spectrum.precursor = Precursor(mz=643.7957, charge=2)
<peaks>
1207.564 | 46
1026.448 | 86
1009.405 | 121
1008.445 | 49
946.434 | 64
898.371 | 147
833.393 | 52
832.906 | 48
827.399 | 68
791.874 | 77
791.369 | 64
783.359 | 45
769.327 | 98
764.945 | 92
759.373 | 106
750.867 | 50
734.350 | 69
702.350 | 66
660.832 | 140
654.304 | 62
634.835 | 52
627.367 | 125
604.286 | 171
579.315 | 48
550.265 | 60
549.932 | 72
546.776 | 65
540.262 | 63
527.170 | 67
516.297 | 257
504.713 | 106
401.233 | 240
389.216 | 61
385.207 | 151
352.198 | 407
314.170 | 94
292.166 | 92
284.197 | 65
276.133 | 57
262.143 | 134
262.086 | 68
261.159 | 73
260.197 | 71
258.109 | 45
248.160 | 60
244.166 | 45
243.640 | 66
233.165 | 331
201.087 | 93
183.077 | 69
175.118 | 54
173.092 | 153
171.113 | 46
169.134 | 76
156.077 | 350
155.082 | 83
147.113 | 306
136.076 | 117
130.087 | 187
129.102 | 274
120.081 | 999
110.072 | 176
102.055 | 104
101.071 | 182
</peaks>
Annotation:
- imm. F, 120.081
- y(3), 352.198
- y(1), 156.077
- a(2), 233.165
- imm. Q, 101.071
- imm. H, 110.072
- y(8), 898.371
- y(9)-NH3, 1009.405
- y(9)-H2O 2+, 504.713
- imm. E, 102.055
- y(7), 769.327
- y(9), 1026.448
- b(2), 261.159
- y(5), 540.262
- y(6), 654.304
- b(3), 389.216
Proposed peptides:
1. LFQEDNGMPVH (confidence 99%)
Chemical formula: C56H83N15O18S | Calculated monoisotopic mass: 1285.5761 Da | Precursor error: +0.6 ppm | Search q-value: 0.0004 | Protein's organism: Mus musculus | Neutral mass: 1285.577 Da | Residues the ladder does not order: L1-F2, G7-M8, P9-V10

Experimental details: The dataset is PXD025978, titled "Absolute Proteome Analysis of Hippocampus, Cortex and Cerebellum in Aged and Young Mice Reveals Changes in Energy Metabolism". Source species: Mus musculus. Conditions of this sample: strain: C57BL/10J; extract: SDS lysate, MED FASP LysC and trypsin digest. The protease here was trypsin. Instrument = Q Exactive HF; fragmentation = HCD.